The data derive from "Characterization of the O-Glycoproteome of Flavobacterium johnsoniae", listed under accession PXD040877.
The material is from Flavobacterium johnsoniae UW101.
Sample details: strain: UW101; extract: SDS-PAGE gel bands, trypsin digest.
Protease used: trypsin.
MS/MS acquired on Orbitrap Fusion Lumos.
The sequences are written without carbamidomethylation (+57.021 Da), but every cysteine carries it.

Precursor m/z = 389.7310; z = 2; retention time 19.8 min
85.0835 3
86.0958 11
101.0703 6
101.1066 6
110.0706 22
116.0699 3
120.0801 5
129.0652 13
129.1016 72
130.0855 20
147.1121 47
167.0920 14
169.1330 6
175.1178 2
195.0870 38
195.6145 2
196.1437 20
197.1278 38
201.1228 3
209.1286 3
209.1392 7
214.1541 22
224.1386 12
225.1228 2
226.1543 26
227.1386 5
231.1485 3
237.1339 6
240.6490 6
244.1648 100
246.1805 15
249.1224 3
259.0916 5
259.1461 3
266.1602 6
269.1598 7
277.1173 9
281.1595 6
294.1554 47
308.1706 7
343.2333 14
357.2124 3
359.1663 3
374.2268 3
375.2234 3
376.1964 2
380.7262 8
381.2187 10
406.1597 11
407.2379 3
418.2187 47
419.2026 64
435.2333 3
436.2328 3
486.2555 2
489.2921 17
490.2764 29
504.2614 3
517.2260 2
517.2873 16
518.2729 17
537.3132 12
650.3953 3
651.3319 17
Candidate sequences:
1. QIGHVPK | 99%
Chemical formula: C35H59N11O9; Calculated monoisotopic mass: 777.4497 Da; Precursor mass error: -2.9 ppm; Intensity explained: 79%; Bond coverage: 6 of 6; Measured neutral mass: 777.447 Da; Order not fixed by the main ion series: none
Explained peaks:
147.1121,y1
244.1648,y2
343.2333,y3
240.6490,y4++
537.3132,y5
269.1598,y5++
650.3953,y6
436.2328,b4
129.1016,y1-H2O
130.0855,y1-NH3
226.1543,y2-H2O
227.1386,y2-NH3
224.1386,b2-H2O
225.1228,b2-NH3
281.1595,b3-H2O
418.2187,b4-H2O
419.2026,b4-NH3
517.2873,b5-H2O
518.2729,b5-NH3
259.1461,b5-H2O++
101.0703,a1
214.1541,a2
380.7262,parent-H2O++
381.2187,parent-NH3++
167.0920,int. GH-CO
169.1330,int. VP-CO
195.0870,int. GH
197.1278,int. VP
209.1392,int. HV-CO
237.1339,int. HV
294.1554,int. GHV
308.1706,int. IGH
407.2379,int. IGHV
86.0958,Imm-L/I
101.1066,Imm-K
110.0706,Imm-H